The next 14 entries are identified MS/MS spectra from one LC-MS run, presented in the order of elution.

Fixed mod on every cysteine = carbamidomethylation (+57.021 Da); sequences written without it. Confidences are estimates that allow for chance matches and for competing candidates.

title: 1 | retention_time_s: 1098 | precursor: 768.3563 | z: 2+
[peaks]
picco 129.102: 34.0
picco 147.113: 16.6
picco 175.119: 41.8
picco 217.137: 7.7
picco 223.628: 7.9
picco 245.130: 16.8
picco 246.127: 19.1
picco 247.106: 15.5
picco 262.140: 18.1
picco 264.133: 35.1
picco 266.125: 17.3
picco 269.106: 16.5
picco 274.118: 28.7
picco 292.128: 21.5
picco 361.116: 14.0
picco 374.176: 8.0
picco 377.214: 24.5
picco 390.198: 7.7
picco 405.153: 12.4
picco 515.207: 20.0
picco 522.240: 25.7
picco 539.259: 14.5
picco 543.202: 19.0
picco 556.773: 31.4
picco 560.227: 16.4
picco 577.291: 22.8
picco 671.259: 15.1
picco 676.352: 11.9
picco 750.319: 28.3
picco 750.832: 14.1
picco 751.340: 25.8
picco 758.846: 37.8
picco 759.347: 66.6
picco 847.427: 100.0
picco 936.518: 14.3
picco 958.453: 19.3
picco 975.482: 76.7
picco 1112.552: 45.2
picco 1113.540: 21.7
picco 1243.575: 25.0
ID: QYMHQGNVAETTR picked at isotope +1
How sure: 99%
Ion assignments: 175.12 [y1], 264.13 [a2], 266.13 [internal-HQ], 269.11 [internal-MH], 274.12 [b2-H2O], 292.13 [b2], 377.21 [y3], 405.15 [b3-H2O], 543.20 [b4-NH3], 556.77 [y10(2+)], 560.23 [b4], 577.29 [y5], 671.26 [b5-NH3], 676.35 [y6], 758.85 [precursor-H2O(2+)], 759.35 [precursor-NH3(2+)], 847.43 [y8], 958.45 [y9-NH3], 975.48 [y9], 1112.55 [y10], 1243.58 [y11]

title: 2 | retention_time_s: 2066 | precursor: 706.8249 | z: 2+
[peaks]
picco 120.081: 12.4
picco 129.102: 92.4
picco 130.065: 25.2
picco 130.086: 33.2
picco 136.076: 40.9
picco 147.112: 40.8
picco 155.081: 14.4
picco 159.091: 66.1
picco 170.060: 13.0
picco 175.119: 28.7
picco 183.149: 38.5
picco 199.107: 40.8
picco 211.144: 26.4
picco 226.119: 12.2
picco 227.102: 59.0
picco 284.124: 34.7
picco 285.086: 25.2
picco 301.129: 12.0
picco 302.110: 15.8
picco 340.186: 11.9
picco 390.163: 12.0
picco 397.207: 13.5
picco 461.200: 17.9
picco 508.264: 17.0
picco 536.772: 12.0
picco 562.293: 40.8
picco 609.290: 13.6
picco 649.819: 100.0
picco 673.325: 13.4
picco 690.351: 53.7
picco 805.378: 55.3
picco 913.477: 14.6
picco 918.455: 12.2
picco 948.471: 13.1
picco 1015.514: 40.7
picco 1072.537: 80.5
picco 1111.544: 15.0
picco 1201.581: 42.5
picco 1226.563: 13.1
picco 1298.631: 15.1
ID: WDYDKN(+0.98)EWKK
How sure: 85%
Ion assignments: 129.10 [y1-H2O], 130.09 [y1-NH3], 136.08 [Y immonium], 147.11 [y1], 159.09 [W immonium], 302.11 [b2], 948.47 [y7], 1111.54 [y8], 1226.56 [y9]

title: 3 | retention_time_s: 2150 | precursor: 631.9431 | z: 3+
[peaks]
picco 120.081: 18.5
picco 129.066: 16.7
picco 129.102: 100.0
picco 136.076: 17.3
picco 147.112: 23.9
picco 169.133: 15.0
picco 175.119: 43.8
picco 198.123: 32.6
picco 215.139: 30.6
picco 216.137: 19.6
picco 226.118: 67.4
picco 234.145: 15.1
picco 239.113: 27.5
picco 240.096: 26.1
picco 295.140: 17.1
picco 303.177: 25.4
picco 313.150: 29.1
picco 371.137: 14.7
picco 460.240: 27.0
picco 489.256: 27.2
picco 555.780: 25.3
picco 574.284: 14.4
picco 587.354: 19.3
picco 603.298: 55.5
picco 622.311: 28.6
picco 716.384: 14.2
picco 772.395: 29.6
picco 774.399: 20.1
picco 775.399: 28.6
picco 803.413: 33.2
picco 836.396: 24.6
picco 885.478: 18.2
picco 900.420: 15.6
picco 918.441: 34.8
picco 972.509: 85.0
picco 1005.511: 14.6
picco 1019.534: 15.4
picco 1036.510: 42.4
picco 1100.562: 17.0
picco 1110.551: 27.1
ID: KSPGDSCNEDSLNWGAR picked at isotope +1
How sure: 99%
Ion assignments: 175.12 [y1], 198.12 [b2-H2O], 216.14 [b2], 303.18 [y3], 489.26 [y4], 603.30 [y5], 716.38 [y6], 803.41 [y7], 918.44 [y8]

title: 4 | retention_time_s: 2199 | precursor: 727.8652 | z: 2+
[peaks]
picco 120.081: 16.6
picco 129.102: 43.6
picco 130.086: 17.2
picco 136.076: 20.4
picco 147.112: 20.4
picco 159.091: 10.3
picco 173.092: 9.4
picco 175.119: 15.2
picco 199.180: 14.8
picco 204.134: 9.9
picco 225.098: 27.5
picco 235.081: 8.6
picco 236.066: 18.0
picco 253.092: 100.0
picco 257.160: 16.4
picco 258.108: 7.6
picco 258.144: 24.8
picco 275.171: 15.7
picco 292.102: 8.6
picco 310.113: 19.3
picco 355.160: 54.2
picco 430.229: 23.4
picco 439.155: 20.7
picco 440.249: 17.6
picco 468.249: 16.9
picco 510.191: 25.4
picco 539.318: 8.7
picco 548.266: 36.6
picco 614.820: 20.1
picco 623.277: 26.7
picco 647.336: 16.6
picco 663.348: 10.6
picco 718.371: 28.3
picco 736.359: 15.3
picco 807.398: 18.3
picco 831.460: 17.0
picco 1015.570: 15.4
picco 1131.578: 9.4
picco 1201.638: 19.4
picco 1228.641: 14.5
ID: DHGEALLAVGSEQK picked at isotope +1
How sure: 99%
Ion assignments: 129.10 [y1-H2O], 130.09 [y1-NH3], 147.11 [y1], 225.10 [a2], 235.08 [b2-H2O], 253.09 [b2], 257.16 [y2-H2O], 258.11 [internal-EQ], 258.14 [y2-NH3], 275.17 [y2], 292.10 [b3-H2O], 310.11 [b3], 439.16 [b4], 510.19 [b5], 548.27 [y5], 623.28 [b6], 647.34 [y6], 718.37 [y7], 736.36 [b7], 807.40 [b8], 831.46 [y8], 1015.57 [y10], 1201.64 [y12]

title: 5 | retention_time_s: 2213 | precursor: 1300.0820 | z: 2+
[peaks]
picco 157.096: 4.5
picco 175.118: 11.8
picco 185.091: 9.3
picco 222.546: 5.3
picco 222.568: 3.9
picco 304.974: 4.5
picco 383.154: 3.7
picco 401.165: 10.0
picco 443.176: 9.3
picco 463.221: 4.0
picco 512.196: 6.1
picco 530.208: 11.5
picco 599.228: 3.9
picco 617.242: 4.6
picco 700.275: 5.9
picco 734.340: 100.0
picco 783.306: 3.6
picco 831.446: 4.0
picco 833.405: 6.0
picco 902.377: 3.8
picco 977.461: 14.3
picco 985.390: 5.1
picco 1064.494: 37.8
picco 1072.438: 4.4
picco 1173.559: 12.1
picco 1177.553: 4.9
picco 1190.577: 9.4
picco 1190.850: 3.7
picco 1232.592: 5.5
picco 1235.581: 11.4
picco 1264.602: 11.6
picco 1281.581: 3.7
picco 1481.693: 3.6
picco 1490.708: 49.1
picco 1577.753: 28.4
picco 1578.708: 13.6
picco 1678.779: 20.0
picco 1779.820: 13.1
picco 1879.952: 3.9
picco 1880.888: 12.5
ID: SPSEESTTTTSPESISGSVPSSGSSGR picked at isotope +1
How sure: 99%
Ion assignments: 157.10 [a2], 175.12 [y1], 185.09 [b2], 383.15 [b4-H2O], 401.17 [b4], 443.18 [internal-PSEE], 463.22 [y5], 512.20 [b5-H2O], 530.21 [b5], 599.23 [b6-H2O], 617.24 [b6], 700.28 [b7-H2O], 734.34 [y8], 833.41 [y9], 902.38 [b9-H2O], 977.46 [y11], 1064.49 [y12], 1264.60 [y14], 1490.71 [y16], 1577.75 [y17], 1678.78 [y18], 1779.82 [y19], 1880.89 [y20]

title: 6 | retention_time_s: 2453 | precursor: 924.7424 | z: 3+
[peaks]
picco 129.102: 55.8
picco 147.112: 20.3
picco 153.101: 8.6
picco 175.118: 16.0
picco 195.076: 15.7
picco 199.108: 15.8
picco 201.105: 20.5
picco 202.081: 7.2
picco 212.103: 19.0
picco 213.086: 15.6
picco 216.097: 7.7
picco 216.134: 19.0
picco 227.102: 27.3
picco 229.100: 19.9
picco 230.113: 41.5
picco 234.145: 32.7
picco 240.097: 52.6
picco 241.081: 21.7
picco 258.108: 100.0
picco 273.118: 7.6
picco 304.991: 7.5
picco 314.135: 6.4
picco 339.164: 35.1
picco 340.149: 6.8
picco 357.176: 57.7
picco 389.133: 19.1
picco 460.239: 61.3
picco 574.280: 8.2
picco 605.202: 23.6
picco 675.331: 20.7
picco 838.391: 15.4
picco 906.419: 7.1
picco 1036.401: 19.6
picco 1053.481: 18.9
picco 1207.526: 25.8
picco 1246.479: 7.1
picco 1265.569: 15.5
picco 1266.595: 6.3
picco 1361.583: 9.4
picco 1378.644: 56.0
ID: QEVPMCTDSESKPEVSQYTNPESK picked at isotope +2
How sure: 90%
Ion assignments: 129.10 [y1-H2O], 147.11 [y1], 199.11 [internal-PE-CO], 201.11 [internal-PM-CO], 212.10 [internal-NP], 216.10 [internal-SQ], 216.13 [y2-H2O], 227.10 [internal-PE], 229.10 [internal-PM], 230.11 [a2], 234.15 [y2], 240.10 [b2-H2O], 241.08 [b2-NH3], 258.11 [b2], 314.14 [internal-PES], 339.16 [b3-H2O], 340.15 [b3-NH3], 357.18 [b3], 389.13 [internal-PMC], 460.24 [y4], 574.28 [y5], 605.20 [internal-PMCTD], 675.33 [y6], 838.39 [y7], 1053.48 [y9], 1207.53 [y21(2+)], 1246.48 [b11-H2O], 1378.64 [y12]

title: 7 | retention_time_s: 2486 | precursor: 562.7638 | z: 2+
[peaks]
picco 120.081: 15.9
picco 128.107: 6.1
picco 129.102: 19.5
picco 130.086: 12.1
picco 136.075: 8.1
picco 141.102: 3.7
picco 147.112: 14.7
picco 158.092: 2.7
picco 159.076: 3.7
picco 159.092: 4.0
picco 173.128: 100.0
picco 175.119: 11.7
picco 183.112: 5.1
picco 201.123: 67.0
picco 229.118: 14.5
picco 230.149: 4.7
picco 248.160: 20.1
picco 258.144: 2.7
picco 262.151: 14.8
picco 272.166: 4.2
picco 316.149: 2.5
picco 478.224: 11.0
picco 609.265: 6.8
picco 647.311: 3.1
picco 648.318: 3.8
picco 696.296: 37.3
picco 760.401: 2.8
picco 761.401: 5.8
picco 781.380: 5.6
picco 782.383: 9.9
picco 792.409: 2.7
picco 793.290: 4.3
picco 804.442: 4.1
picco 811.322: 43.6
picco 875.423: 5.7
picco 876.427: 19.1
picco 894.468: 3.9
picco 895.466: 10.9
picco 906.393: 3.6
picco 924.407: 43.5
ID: SIIN(+0.98)SMSESR
How sure: 99%
Ion assignments: 158.09 [y1-NH3], 173.13 [a2], 175.12 [y1], 183.11 [b2-H2O], 201.12 [b2], 229.12 [internal-IN(+0.98)], 262.15 [y2], 316.15 [internal-IN(+0.98)S], 478.22 [y4], 609.27 [y5], 647.31 [b6], 696.30 [y6], 811.32 [y7], 906.39 [y8-H2O], 924.41 [y8]

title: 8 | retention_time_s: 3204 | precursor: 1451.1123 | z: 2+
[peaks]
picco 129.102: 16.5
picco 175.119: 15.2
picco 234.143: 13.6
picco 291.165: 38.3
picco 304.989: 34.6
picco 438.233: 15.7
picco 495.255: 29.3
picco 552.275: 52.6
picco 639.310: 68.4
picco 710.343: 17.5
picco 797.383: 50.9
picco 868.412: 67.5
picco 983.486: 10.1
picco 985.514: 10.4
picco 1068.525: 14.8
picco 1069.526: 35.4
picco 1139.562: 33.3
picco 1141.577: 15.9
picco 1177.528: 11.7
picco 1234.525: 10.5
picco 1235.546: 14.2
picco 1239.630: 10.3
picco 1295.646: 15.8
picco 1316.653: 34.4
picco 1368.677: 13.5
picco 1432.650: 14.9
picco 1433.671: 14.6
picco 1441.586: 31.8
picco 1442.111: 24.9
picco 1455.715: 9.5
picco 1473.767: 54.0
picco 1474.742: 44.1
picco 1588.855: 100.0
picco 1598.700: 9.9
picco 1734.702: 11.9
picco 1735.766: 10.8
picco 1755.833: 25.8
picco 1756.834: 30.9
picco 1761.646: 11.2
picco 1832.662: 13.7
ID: DSQDTSAEQSDHDDEVASLASASGGFGSK picked at isotope +3
How sure: 90%
Ion assignments: 129.10 [y1-H2O], 234.14 [y2], 291.17 [y3], 438.23 [y4], 495.26 [y5], 552.28 [y6], 639.31 [y7], 710.34 [y8], 797.38 [y9], 868.41 [y10], 1068.53 [y12], 1069.53 [y12 M+1], 1139.56 [y13]

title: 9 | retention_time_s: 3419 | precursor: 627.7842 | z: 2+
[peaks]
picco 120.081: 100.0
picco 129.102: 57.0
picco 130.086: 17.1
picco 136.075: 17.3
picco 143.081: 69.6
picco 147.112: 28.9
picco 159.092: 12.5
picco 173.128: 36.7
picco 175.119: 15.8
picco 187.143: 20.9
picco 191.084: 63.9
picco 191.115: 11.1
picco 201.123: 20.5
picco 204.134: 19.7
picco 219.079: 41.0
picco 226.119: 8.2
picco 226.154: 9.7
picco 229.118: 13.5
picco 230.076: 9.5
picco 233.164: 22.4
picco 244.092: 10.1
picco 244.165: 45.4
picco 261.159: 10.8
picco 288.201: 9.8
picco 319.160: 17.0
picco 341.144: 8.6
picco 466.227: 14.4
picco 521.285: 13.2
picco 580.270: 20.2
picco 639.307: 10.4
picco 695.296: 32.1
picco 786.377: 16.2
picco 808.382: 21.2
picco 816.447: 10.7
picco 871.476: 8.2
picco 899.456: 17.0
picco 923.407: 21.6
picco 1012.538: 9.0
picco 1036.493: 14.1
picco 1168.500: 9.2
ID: SMIDLN(+0.98)NFDGK
How sure: 95%
Ion assignments: 120.08 [F immonium], 129.10 [y1-H2O], 130.09 [y1-NH3], 147.11 [y1], 191.08 [a2], 201.12 [internal-ID-CO], 204.13 [y2], 219.08 [b2], 229.12 [internal-ID], 230.08 [internal-N(+0.98)N], 319.16 [y3], 466.23 [y4], 580.27 [y5], 695.30 [y6], 808.38 [y7], 923.41 [y8], 1036.49 [y9]

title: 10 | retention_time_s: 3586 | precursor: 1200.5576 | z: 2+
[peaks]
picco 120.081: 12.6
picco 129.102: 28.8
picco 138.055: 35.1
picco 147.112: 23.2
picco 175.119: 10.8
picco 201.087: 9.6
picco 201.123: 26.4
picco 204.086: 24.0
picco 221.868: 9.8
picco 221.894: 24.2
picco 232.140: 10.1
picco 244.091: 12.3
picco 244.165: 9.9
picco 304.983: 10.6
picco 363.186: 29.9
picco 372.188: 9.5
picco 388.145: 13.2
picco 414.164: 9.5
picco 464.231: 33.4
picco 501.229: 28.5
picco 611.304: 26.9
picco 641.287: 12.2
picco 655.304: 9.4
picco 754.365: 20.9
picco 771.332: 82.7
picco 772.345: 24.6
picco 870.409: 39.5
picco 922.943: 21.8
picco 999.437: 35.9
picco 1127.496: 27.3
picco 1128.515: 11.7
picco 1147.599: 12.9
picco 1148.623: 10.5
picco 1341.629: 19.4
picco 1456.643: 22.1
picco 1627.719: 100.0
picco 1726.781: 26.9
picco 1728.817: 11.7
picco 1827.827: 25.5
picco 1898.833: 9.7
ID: LSGNEATVGNDTLQEVCFTSEK picked at isotope +1
How sure: 99%
Ion assignments: 120.08 [F immonium], 129.10 [y1-H2O], 147.11 [y1], 201.09 [internal-EA], 201.12 [b2], 244.09 [internal-NE], 363.19 [y3], 372.19 [b4], 388.15 [internal-SGNE], 464.23 [y4], 501.23 [b5], 611.30 [y5], 655.30 [b7-H2O], 754.37 [b8-H2O], 771.33 [y6], 870.41 [y7], 999.44 [y8], 1127.50 [y9], 1341.63 [y11], 1456.64 [y12], 1627.72 [y14], 1726.78 [y15], 1827.83 [y16]

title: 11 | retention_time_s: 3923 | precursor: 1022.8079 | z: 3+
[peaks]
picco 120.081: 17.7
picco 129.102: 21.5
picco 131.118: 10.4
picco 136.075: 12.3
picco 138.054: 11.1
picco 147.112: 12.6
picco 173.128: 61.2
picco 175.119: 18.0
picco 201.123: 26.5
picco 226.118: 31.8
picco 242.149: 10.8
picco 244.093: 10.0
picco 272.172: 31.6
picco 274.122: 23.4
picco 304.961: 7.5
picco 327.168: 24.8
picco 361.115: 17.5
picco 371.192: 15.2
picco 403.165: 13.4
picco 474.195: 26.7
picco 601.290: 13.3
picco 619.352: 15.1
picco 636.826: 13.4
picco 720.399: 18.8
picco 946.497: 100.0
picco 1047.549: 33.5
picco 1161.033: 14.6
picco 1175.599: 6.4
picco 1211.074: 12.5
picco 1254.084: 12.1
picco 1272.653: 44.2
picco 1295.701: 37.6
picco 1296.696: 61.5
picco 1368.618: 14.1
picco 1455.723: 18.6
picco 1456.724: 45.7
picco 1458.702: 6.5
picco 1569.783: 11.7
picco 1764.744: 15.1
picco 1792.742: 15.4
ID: SIENNSVEEERDENFPQTPETPSFLR picked at isotope +2
How sure: 85%
Ion assignments: 120.08 [F immonium], 173.13 [a2], 175.12 [y1], 201.12 [b2], 226.12 [internal-PQ], 244.09 [internal-EN], 327.17 [internal-PQT], 619.35 [y5], 636.83 [y11(2+)], 720.40 [y6], 946.50 [y8], 1047.55 [y9], 1161.03 [y19(2+)], 1175.60 [y10], 1254.08 [y21(2+)], 1272.65 [y11], 1792.74 [b15]

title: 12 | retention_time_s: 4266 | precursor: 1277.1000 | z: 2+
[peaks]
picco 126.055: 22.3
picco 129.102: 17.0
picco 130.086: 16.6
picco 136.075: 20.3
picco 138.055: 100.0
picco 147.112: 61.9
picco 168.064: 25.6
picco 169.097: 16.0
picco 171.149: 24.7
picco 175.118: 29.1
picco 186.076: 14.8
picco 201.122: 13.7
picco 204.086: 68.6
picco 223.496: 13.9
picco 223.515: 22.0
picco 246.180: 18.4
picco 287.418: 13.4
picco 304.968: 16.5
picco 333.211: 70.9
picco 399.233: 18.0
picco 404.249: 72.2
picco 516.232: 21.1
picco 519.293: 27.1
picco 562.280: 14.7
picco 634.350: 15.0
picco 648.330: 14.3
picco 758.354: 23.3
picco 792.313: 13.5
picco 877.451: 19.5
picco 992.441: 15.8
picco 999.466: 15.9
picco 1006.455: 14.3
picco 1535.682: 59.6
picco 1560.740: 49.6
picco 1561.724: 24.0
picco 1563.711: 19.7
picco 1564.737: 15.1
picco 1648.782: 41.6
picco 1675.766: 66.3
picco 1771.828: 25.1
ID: EIRPLAFECDTLDN(+0.98)NEMVASVK picked at isotope +1
How sure: 90%
Ion assignments: 129.10 [y1-H2O], 130.09 [y1-NH3], 147.11 [y1], 246.18 [y2], 333.21 [y3], 399.23 [b3], 404.25 [y4], 634.35 [y6], 877.45 [y8], 1560.74 [b13], 1675.77 [b14]

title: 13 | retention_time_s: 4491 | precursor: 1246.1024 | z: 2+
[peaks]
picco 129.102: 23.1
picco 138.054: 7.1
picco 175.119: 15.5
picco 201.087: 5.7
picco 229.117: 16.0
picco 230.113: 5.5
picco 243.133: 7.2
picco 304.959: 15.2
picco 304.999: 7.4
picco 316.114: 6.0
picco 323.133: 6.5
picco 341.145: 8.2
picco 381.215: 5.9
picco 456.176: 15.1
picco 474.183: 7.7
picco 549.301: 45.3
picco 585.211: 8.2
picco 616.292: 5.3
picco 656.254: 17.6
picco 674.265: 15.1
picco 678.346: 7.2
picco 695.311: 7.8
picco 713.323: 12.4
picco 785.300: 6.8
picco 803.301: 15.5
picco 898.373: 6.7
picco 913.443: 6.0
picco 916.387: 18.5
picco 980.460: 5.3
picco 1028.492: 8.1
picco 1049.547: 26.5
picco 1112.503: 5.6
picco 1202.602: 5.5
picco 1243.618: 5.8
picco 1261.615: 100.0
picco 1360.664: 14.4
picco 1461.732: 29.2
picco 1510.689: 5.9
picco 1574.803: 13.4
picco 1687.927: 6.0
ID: ETQDEAELLTVPDGWKEPAFSK picked at isotope +1
How sure: 99%
Ion assignments: 129.10 [y1-H2O], 201.09 [internal-EA], 230.11 [internal-TQ], 243.13 [internal-EL], 316.11 [internal-DEA], 341.15 [b3-H2O], 381.22 [y3], 456.18 [b4-H2O], 474.18 [b4], 549.30 [y5], 585.21 [b5-H2O], 656.25 [b6-H2O], 674.27 [b6], 678.35 [y6], 713.32 [internal-PDGWKE], 785.30 [b7-H2O], 803.30 [b7], 898.37 [b8-H2O], 916.39 [b8], 1049.55 [y9], 1112.50 [b10-H2O], 1243.62 [y11-H2O], 1261.62 [y11], 1360.66 [y12], 1461.73 [y13], 1574.80 [y14], 1687.93 [y15]

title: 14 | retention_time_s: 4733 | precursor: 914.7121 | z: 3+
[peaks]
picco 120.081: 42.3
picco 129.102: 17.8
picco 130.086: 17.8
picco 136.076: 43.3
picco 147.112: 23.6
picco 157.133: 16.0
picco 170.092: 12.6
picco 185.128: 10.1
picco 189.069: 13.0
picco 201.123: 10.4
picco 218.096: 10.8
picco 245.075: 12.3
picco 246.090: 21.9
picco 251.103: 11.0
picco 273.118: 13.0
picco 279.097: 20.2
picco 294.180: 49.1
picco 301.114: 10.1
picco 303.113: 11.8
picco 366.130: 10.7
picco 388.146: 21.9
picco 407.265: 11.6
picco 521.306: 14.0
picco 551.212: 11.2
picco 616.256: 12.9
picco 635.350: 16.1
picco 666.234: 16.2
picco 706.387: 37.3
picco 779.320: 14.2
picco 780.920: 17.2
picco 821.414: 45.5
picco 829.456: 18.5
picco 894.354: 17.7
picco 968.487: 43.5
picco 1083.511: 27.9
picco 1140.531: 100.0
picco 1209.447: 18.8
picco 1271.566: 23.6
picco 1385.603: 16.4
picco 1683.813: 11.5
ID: YDSGQDLDEEGM(+15.99)NMGDFDANNIFK picked at isotope +1
How sure: 85%
Ion assignments: 120.08 [F immonium], 129.10 [y1-H2O], 130.09 [y1-NH3], 136.08 [Y immonium], 147.11 [y1], 189.07 [internal-MG], 218.10 [internal-NM-CO], 245.08 [internal-DE], 246.09 [internal-NM], 251.10 [a2], 273.12 [internal-SGQ], 279.10 [b2], 294.18 [y2], 301.11 [internal-GQD], 303.11 [internal-NMG], 366.13 [b3], 388.15 [internal-DSGQ], 407.27 [y3], 521.31 [y4], 551.21 [b5], 635.35 [y5], 666.23 [b6], 706.39 [y6], 779.32 [b7], 821.41 [y7], 894.35 [b8], 968.49 [y8], 1083.51 [y9], 1140.53 [y10], 1209.45 [b11], 1271.57 [y11], 1385.60 [y12]

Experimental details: The sample is from Mus musculus. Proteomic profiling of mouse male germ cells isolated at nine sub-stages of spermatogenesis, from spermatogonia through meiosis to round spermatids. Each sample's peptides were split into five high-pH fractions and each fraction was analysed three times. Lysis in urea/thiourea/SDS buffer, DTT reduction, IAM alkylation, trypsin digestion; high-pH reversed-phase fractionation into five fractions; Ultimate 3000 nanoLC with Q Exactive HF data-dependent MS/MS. Sample details: material: male germ cells; time: round spermatids; fraction: fraction 1. Digestion: trypsin. Acquisition: HCD on Q Exactive HF.